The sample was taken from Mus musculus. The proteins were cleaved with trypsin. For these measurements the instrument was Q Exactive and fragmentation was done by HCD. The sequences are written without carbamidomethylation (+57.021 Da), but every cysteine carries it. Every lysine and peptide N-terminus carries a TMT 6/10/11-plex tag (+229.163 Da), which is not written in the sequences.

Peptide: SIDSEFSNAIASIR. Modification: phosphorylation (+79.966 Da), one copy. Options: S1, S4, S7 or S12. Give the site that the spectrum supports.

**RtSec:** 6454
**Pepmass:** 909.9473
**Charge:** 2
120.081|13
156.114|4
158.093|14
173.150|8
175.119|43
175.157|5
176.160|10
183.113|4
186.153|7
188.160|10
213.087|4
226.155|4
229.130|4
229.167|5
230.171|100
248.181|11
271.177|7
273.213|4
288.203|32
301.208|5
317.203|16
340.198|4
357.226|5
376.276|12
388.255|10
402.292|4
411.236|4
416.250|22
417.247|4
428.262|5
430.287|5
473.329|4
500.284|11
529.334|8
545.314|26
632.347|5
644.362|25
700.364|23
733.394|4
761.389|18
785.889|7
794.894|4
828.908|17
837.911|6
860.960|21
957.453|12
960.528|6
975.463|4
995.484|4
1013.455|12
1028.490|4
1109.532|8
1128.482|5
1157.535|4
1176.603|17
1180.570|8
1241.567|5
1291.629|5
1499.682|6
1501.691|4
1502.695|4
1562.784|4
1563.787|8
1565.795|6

Take b7 at 995.484, b8 at 1109.532 and b9 at 1180.570: this evidence fits S12 and not S7. The ion evidence from b5 at 761.389, b8 at 1109.532 and b9 at 1180.570 matches a modified S12 and not a modification on S4. b1 at 317.203, b3 at 545.314 and b5 at 761.389 can be explained by S12 but not by S1. The site is S12: SIDSEFSNAIAS[+79.9663]IR.

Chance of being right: 99%
Identified fragments: {"230.17": "cleaved tag", "175.12": "y1", "288.20": "y2", "545.31": "b3", "860.96": "p-98^2", "761.39": "b5", "1176.60": "y11-98", "317.20": "b1", "158.09": "y1-17", "120.08": "F immonium", "1180.57": "b9", "1109.53": "b8", "271.18": "y2-17", "960.53": "y9-98", "632.35": "b4", "430.29": "b2", "428.26": "y4-98", "357.23": "y3-98", "1291.63": "y12-98", "733.39": "a5", "402.29": "a2", "995.48": "b7", "1502.70": "y13"}